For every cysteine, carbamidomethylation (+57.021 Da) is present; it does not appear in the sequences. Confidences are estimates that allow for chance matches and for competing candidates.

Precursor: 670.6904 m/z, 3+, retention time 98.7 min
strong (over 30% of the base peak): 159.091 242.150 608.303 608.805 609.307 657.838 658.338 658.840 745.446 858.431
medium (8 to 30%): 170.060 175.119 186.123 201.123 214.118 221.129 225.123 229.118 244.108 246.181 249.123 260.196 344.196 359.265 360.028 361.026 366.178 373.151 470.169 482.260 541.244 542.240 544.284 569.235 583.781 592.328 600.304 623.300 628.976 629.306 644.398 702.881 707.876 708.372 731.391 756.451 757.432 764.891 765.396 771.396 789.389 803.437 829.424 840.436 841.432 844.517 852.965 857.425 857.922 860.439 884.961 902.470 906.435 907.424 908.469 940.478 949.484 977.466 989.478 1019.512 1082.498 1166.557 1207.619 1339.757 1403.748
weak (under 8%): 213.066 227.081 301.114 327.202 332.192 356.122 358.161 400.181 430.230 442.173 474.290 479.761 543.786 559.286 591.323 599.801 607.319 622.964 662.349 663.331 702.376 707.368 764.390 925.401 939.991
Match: IQVEHPVSEM[Oxidation]VTGIDIVK
Probability: 0.99
Theoretical neutral mass: 2009.0503 Da | Precursor error: -0.5 ppm | Explained intensity: 23% | Bond coverage: 10 of 17 | Source protein: Pyruvate carboxylase n-terminal domain (pycB, O67483) | Organism: Aquifex aeolicus | Residues the ladder does not order: I1-Q2, V3-H5, P6-V7, S8-E9, G13-I14, V17-K18
Peak annotations:
y7 745.446
b2 242.150
y16^2 884.961
y6 644.398
int. VEH 366.178
y8 844.517
y13 1403.748
y17-17^2 940.478
b2-17 225.123
b9 1019.512
y2 246.181
y16-64^2 852.965
b7 803.437
b10 1166.557
y11 1207.619
y3 359.265
y13^2 13C 702.881
b10^2 583.781
b5 607.319
y4 474.290
y13^2 702.376
y17-18^2 939.991

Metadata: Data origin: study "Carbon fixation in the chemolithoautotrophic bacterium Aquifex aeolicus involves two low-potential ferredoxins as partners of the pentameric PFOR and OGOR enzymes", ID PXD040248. Taxon: Aquifex aeolicus. Sample details: strain: VF5; material: cells; medium: SME mineral medium with H2/CO2 and thiosulfate; time: late exponential phase; extract: soluble fraction. The proteins underwent trypsin digestion. Peptides were fragmented with HCD and the spectra were recorded on Q Exactive.